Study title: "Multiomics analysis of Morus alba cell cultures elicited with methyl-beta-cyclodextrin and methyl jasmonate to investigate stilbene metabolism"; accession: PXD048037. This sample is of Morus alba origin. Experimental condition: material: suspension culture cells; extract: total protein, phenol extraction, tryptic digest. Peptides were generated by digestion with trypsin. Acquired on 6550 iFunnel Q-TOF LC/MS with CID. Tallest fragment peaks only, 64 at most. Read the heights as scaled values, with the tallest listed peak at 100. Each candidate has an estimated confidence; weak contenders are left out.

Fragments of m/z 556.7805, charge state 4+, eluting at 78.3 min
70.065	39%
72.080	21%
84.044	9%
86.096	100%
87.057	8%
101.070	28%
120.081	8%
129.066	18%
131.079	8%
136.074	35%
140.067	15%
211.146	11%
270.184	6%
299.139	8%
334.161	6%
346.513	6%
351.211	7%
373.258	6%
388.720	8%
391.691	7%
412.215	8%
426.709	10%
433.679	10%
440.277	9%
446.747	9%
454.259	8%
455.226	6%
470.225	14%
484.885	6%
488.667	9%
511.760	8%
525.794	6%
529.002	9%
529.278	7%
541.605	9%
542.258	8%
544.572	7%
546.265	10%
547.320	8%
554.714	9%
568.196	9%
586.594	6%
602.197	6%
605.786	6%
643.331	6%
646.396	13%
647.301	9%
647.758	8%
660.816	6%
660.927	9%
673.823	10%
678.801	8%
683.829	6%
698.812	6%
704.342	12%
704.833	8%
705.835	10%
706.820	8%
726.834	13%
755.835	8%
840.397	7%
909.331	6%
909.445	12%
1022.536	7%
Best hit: no peptide assigned